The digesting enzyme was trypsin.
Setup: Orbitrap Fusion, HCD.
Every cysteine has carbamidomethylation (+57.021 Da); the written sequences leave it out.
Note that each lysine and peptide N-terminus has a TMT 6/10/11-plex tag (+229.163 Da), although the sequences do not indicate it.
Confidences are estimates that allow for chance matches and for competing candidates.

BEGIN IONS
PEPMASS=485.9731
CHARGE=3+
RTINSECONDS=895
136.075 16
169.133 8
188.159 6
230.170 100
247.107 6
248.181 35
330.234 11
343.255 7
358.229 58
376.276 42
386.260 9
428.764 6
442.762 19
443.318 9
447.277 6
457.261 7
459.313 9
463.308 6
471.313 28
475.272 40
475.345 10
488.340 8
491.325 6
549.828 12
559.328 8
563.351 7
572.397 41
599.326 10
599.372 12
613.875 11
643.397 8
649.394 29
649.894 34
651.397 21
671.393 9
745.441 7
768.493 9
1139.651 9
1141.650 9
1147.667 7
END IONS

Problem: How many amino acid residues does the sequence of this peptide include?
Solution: 10 residues long.

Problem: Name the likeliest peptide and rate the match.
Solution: TGSPVGRPVK 99%

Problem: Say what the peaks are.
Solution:
ion	m/z
y1	376.28
y2	475.35
y3	572.40
y7^2+	491.33
y9^2+	563.35
b3	475.27
b5	671.39
b7^2+	442.76
y5-17	768.49
b3-18	457.26
a3	447.28
a5	643.40
cleaved tag	230.17

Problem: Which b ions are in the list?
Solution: b3, b5 and b7.

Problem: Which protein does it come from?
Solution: Protein FAM234B (Fam234b, D3ZWJ9), residues 298 to 307.

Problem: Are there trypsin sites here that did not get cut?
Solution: Missed cleavages: none.

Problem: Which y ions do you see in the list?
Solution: y1, y2, y3, y7 and y9.